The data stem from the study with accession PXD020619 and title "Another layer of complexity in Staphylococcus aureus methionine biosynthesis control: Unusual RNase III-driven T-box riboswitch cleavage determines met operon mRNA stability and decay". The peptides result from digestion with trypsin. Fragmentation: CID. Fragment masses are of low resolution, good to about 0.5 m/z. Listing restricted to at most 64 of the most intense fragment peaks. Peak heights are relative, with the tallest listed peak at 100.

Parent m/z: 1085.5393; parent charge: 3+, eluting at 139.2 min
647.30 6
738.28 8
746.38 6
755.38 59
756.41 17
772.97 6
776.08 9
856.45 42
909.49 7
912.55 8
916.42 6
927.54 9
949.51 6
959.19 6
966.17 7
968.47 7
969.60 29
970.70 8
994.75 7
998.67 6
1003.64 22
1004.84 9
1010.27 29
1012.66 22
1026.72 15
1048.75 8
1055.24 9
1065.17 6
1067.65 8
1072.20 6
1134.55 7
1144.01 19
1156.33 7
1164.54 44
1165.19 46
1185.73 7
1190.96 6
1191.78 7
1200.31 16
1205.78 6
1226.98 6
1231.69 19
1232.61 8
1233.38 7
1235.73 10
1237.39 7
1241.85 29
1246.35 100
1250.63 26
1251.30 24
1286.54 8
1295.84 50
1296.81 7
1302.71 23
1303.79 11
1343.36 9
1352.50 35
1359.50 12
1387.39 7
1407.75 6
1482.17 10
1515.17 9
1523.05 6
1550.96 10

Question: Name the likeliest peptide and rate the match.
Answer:
* EYSTAIVYPDR[Label:13C(6)15N(4)]ENIYQAFDLTPFENIK[Label:13C(6)15N(2)] - 99%

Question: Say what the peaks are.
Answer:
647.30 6 b_6-18
738.28 8 ?
746.38 6 b_7-18
755.38 59 y_6
756.41 17 y_6 M+1
772.97 6 ?
776.08 9 ?
856.45 42 y_7
909.49 7 b_8-18
912.55 8 ?
916.42 6 ?
927.54 9 b_8
949.51 6 ?
959.19 6 ?
966.17 7 ?
968.47 7 ?
969.60 29 y_8
970.70 8 y_8 M+1
994.75 7 ?
998.67 6 ?
1003.64 22 b_17-18^2
1004.84 9 ?
1010.27 29 ?
1012.66 22 b_17^2
1026.72 15 ?
1048.75 8 ?
1055.24 9 ?
1065.17 6 ?
1067.65 8 y_9-17
1072.20 6 ?
1134.55 7 b_19-18^2
1144.01 19 b_19^2
1156.33 7 ?
1164.54 44 y_19^2
1165.19 46 ?
1185.73 7 ?
1190.96 6 ?
1191.78 7 ?
1200.31 16 b_20^2
1205.78 6 ?
1226.98 6 ?
1231.69 19 y_10
1232.61 8 y_10 M+1
1233.38 7 ?
1235.73 10 ?
1237.39 7 ?
1241.85 29 b_21-18^2
1246.35 100 y_20^2
1250.63 26 b_21^2
1251.30 24 ?
1286.54 8 ?
1295.84 50 y_21^2
1296.81 7 ?
1302.71 23 y_11
1303.79 11 y_11 M+1
1343.36 9 y_22-18^2
1352.50 35 y_22^2
1359.50 12 ?
1387.39 7 ?
1407.75 6 ?
1482.17 10 y_25^2
1515.17 9 ?
1523.05 6 ?
1550.96 10 b_26^2